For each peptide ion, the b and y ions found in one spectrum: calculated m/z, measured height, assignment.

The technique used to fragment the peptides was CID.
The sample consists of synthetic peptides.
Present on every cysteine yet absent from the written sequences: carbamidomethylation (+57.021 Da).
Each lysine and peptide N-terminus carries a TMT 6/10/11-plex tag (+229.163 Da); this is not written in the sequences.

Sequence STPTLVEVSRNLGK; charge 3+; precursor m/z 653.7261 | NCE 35
317.202: 8 "b1"
376.276: 12 "y1"
408.766: 2 "y5++"
418.250: 11 "b2"
433.297: 27 "y2"
452.282: 3 "y6++"
501.816: 31 "y7++"
515.303: 2 "b3"
546.381: 13 "y3"
566.338: 5 "y8++"
615.872: 4 "y9++"
616.350: 13 "b4"
660.424: 14 "y4"
672.414: 5 "y10++"
707.399: 8 "b11++"
722.938: 3 "y11++"
729.434: 23 "b5"
763.941: 3 "b12++"
771.464: 62 "y12++"
792.451: 8 "b13++"
816.525: 1 "y5"
821.988: 23 "y13++"
828.503: 12 "b6"
903.557: 100 "y6"
957.545: 25 "b7"
1002.626: 2 "y7"
1056.614: 5 "b8"
1131.668: 3 "y8"
1143.646: 2 "b9"
1230.737: 1 "y9"

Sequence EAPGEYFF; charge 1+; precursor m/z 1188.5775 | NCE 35
359.213: 16 "b1"
430.250: 41 "b2"
527.303: 3 "b3"
584.324: 8 "b4"
713.367: 69 "b5"
759.335: 46 "y6"
830.372: 33 "y7"
876.430: 78 "b6"
1023.498: 100 "b7"

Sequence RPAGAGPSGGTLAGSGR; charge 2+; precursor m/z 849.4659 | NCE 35
359.696: 1 "y8++"
376.194: 2 "y4"
386.271: 22 "b1"
447.231: 2 "y5"
480.249: 1 "y11++"
544.278: 1 "y13++"
554.361: 3 "b3"
560.315: 3 "y6"
569.812: 5 "b11++"
572.789: 1 "y14++"
608.307: 1 "y15++"
611.383: 2 "b4"
626.354: 7 "b12++"
656.834: 3 "y16++"
661.363: 2 "y7"
661.873: 9 "b13++"
682.420: 5 "b5"
690.383: 7 "b14++"
718.384: 3 "y8"
733.899: 8 "b15++"
739.441: 5 "b6"
762.410: 15 "b16++"
775.406: 17 "y9"
836.494: 2 "b7"
923.526: 8 "b8"
959.490: 8 "y11"
980.547: 2 "b9"
1016.512: 9 "y12"
1037.569: 1 "b10"
1087.549: 3 "y13"
1138.617: 4 "b11"
1144.571: 5 "y14"
1215.608: 2 "y15"
1251.701: 4 "b12"
1312.660: 100 "y16"
1322.738: 5 "b13"
1379.759: 2 "b14"
1466.791: 2 "b15"
1523.813: 13 "b16"

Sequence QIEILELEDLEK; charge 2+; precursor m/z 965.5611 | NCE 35
358.229: 39 "b1"
376.276: 46 "y1"
471.313: 28 "b2"
505.318: 22 "y2"
600.355: 100 "b3"
618.402: 96 "y3"
713.440: 72 "b4"
733.429: 41 "y4"
826.524: 61 "b5"
862.472: 39 "y5"
955.566: 33 "b6"
975.556: 39 "y6"
1068.650: 33 "b7"
1104.599: 46 "y7"
1197.693: 30 "b8"
1217.683: 69 "y8"
1312.720: 72 "b9"
1330.767: 41 "y9"
1425.804: 11 "b10"
1459.809: 33 "y10"
1554.846: 28 "b11"
1572.893: 33 "y11"

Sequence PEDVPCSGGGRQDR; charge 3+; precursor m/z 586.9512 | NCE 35
175.119: 8 "y1"
290.146: 1 "y2"
316.167: 1 "y5++"
344.678: 1 "y6++"
373.189: 1 "y7++"
416.705: 4 "y8++"
418.204: 4 "y3"
456.266: 6 "b2"
496.720: 3 "y9++"
545.246: 22 "y10++"
571.292: 100 "b3"
574.306: 14 "y4"
594.781: 64 "y11++"
652.294: 5 "y12++"
670.361: 24 "b4"
671.325: 13 "b11++"
688.349: 3 "y6"
716.815: 3 "y13++"
735.354: 5 "b12++"
745.370: 3 "y7"
792.867: 64 "b13++"
832.402: 1 "y8"
927.444: 3 "b6"
1014.476: 10 "b7"

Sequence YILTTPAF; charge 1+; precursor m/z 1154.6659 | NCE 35
393.234: 14 "b1"
506.318: 28 "b2"
619.402: 37 "b3"
720.449: 44 "b4"
762.440: 1 "y7"
821.497: 100 "b5"
918.550: 3 "b6"
989.587: 23 "b7"

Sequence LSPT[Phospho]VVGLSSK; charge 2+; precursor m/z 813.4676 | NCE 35
343.254: 16 "b1"
360.726: 2 "y5++"
376.276: 25 "y1"
410.260: 3 "y6++"
430.286: 32 "b2"
463.308: 6 "y2"
527.339: 6 "b3"
550.340: 15 "y3"
642.344: 2 "y10++"
663.424: 7 "y4"
708.353: 10 "b4"
720.445: 100 "y5"
819.514: 18 "y6"
906.490: 17 "b6"
918.582: 42 "y7"
963.511: 4 "b7"
1076.595: 8 "b8"
1099.596: 8 "y8"
1196.649: 15 "y9"
1250.660: 8 "b10"
1283.681: 6 "y10"

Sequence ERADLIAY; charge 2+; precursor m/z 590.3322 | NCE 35
182.081: 4 "y1"
253.118: 6 "y2"
351.193: 52 "b4++"
359.213: 2 "b1"
407.735: 17 "b5++"
464.277: 43 "b6++"
499.795: 100 "b7++"
515.314: 1 "b2"
701.378: 5 "b4"
814.462: 6 "b5"
821.452: 2 "y7"
927.546: 12 "b6"
998.583: 7 "b7"

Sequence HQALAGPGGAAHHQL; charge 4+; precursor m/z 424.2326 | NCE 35
184.118: 5 "b1++"
245.130: 1 "y7+++"
248.147: 60 "b2++"
260.160: 3 "y2"
267.643: 3 "y4++"
283.666: 84 "b3++"
296.488: 4 "y9+++"
303.161: 4 "y5++"
315.495: 3 "y10+++"
338.680: 2 "y6++"
339.174: 6 "y11+++"
340.208: 47 "b4++"
367.229: 38 "b1"
395.701: 31 "y8++"
397.219: 6 "y3"
400.548: 2 "y13+++"
404.237: 31 "b6++"
433.237: 2 "b12+++"
443.234: 7 "y14+++"
444.228: 17 "y9++"
452.764: 2 "b7++"
472.738: 28 "y10++"
478.923: 32 "b13+++"
481.274: 5 "b8++"
495.288: 7 "b2"
508.257: 100 "y11++"
509.785: 19 "b9++"
521.609: 13 "b14+++"
534.278: 10 "y4"
545.304: 34 "b10++"
564.799: 57 "y12++"
566.325: 34 "b3"
580.822: 3 "b11++"
600.318: 20 "y13++"
605.315: 7 "y5"
649.352: 7 "b12++"
676.353: 2 "y6"
679.409: 3 "b4"
717.881: 2 "b13++"
733.374: 2 "y7"
750.446: 3 "b5"
790.395: 3 "y8"
807.467: 4 "b6"

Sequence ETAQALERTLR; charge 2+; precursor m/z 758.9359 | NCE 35
288.203: 12 "y2"
359.213: 25 "b1"
389.251: 25 "y3"
460.260: 12 "b2"
529.309: 12 "y9++"
531.298: 12 "b3"
545.352: 50 "y4"
564.814: 10 "b8++"
579.833: 100 "y10++"
615.338: 15 "b9++"
659.356: 40 "b4"
671.880: 62 "b10++"
674.394: 8 "y5"
730.393: 40 "b5"
787.478: 5 "y6"
843.477: 25 "b6"
858.516: 10 "y7"
972.520: 88 "b7"
986.574: 5 "y8"
1057.611: 5 "y9"
1128.621: 10 "b8"
1158.659: 18 "y10"
1229.669: 8 "b9"
1342.753: 48 "b10"

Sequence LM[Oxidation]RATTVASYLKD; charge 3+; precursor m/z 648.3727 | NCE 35
491.303: 40 "y2"
545.318: 20 "b8++"
588.834: 20 "b9++"
604.387: 100 "y3"
670.366: 20 "b10++"
727.414: 20 "y11++"
854.482: 20 "y5"